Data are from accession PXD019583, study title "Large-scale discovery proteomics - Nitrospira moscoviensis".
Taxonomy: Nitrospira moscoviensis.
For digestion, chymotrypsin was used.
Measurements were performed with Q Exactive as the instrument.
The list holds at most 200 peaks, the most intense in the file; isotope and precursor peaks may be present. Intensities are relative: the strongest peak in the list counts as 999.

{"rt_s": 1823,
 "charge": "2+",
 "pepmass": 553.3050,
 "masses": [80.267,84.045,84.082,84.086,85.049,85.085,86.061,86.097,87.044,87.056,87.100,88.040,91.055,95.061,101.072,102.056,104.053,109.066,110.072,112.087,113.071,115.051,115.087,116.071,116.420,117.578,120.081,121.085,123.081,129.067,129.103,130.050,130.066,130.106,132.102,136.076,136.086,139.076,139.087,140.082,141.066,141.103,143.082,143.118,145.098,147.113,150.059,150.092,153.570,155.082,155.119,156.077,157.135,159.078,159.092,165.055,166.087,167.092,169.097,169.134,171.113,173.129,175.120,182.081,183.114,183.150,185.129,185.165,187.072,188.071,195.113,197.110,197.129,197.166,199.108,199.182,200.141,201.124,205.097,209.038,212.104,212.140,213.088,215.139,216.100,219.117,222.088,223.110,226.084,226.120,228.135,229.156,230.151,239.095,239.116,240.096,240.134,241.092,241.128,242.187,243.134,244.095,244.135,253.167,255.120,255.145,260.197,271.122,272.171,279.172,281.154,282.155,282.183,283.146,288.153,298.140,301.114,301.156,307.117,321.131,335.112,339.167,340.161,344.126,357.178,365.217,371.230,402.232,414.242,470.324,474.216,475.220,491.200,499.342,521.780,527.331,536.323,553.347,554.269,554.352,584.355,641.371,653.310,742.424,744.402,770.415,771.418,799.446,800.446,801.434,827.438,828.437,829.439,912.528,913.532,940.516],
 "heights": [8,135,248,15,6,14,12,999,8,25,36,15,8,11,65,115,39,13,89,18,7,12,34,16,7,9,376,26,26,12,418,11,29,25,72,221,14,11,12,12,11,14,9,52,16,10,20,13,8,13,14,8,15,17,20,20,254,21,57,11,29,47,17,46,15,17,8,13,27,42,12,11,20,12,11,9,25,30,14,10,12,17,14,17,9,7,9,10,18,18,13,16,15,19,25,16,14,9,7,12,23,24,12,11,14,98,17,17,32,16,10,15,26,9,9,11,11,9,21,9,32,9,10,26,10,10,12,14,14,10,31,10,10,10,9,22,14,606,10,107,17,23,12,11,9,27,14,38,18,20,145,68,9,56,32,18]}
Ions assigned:
| m/z | ion |
|---|---|
| 166.087 | y1 |
| 279.172 | y2 |
| 414.242 | b4 |
| 527.331 | b5 |
| 584.355 | b6 |
| 641.371 | b7 |
| 770.415 | b8 |
| 827.438 | b9 |
| 940.516 | b10 |
| 742.424 | a8 |
| 799.446 | a9 |
| 912.528 | a10 |
| 226.084 | internal-GGE-H2O |
| 228.135 | internal-LGG |
| 244.095 | internal-GGE |
| 301.114 | internal-GGEG |
| 357.178 | internal-LGGE |
| 84.045 | Imm-E-H2O |
| 86.097 | Imm-L/I |
| 102.056 | Imm-E |
| 112.087 | Imm-R-NH3 |
| 120.081 | Imm-F |
| 85.049 | Imm-E-H2O iso1 |
| 87.100 | Imm-L/I iso1 |
| 121.085 | Imm-F iso1 |
| 167.092 | y1 iso1 |
| 771.418 | b8 iso1 |
| 800.446 | a9 iso1 |
| 828.437 | b9 iso1 |
| 829.439 | b9 iso2 |
| 913.532 | a10 iso1 |
Suggested sequence: SRGLLGGEGLF
Assignment confidence: 0.99
Modifications: none
Formula: C49H80N14O15
Theoretical neutral mass: 1104.5928 Da
Matched intensity: 40%
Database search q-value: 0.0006
Protein match: TIGR00266 family protein (NITMOv2_4561, A0A0K2GJ25)
Species: Nitrospira moscoviensis
Observed mass: 1104.595 Da